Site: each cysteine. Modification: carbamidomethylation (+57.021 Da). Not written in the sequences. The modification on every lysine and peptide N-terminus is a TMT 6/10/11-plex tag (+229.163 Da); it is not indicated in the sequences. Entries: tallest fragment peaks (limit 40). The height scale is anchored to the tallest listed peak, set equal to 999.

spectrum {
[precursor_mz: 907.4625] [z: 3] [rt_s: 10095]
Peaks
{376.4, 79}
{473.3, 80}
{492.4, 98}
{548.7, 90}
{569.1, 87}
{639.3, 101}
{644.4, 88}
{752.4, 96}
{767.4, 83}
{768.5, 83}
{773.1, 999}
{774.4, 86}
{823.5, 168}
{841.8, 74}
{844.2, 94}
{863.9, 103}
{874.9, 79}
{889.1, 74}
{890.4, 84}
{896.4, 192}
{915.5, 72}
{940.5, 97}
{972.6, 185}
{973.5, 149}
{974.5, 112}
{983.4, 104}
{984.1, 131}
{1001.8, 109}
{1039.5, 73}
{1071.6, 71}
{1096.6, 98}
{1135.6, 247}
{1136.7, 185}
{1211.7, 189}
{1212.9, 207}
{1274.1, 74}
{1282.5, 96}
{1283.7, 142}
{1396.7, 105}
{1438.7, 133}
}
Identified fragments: 639.3: y5, 752.4: y6, 823.5: y7, 983.4: y8, 492.4: y8^2, 548.7: y9^2, 1211.7: y10, 1438.7: y13, 874.9: y15^2, 644.4: b3, 773.1: b4, 844.2: b5, 915.5: b6, 972.6: b7, 1135.6: b8, 1282.5: b9, 1396.7: b11, 1274.1: b21^2, 940.5: b15-H2O^2, 1096.6: y9 or y20^2, 1136.7: b8+i
Matches:
* WIDEAAGYFGGLDICALDVLHR (confidence 99%)
Mods: only the fixed ones; Elemental formula: C121[13C]4H187N30[15N]O35S; Calculated monoisotopic mass: 2719.3631 Da; Matched intensity: 63%; Backbone bonds with an ion: 15 of 21; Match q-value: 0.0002; Protein match: ATP-grasp domain-containing protein (PAPYR_3956, A0ABQ8UL09); Position in protein: 287-308; Taxon: Paratrimastix pyriformis; Measured neutral mass: 2719.366 Da

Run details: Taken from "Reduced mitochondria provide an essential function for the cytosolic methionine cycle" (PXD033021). This one is from Paratrimastix pyriformis. Sample details: material: cells; tmt channels: differential centrifugation subcellular fractions (LOPIT). The peptides come from proteins digested with trypsin. The peptide ions were fragmented by CID; the mass spectrometer was Orbitrap Fusion. The fragment scans are low resolution (about ±0.5 m/z).